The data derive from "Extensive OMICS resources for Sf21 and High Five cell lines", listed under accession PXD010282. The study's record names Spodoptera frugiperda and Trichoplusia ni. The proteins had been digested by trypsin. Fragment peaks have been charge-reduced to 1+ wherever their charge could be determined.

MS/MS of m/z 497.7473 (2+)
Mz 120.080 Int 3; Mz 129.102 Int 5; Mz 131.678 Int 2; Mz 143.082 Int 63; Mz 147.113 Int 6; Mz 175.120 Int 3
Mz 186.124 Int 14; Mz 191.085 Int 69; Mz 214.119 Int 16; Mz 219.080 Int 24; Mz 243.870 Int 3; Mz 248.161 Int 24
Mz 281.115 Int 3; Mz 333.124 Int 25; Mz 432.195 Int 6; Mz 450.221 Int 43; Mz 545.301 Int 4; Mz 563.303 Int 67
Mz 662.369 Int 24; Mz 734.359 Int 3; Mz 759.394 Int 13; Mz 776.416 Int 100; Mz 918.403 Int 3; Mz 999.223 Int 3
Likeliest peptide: SMNVISDTK
Assignment confidence: 0.99
Molecular formula: C40H71N11O16S
Calculated mass: 993.4801 Da
Error: -0.0 ppm
Backbone bonds with an ion: 6 of 8
Protein match: TATA element modulatory factor (LOC113498367, A0A7E5W0R4)
Organism: Trichoplusia ni
Neutral mass: 993.480 Da
Residues the ladder does not order: S1-M2, S6-D7
Matched peaks:
Mz 120.080 Int 3 "?"; Mz 129.102 Int 5 "y1-H2O+"; Mz 131.678 Int 2 "?"; Mz 143.082 Int 63 "?"; Mz 147.113 Int 6 "y1+"; Mz 175.120 Int 3 "?"
Mz 186.124 Int 14 "internal NV-CO"; Mz 191.085 Int 69 "a2+"; Mz 214.119 Int 16 "internal NV"; Mz 219.080 Int 24 "b2+"; Mz 243.870 Int 3 "?"; Mz 248.161 Int 24 "y2+"
Mz 281.115 Int 3 "?"; Mz 333.124 Int 25 "b3+"; Mz 432.195 Int 6 "b4+"; Mz 450.221 Int 43 "y4+"; Mz 545.301 Int 4 "y5-H2O+"; Mz 563.303 Int 67 "y5+"
Mz 662.369 Int 24 "y6+"; Mz 734.359 Int 3 "?"; Mz 759.394 Int 13 "y7-NH3+"; Mz 776.416 Int 100 "y7+"; Mz 918.403 Int 3 "?"; Mz 999.223 Int 3 "?"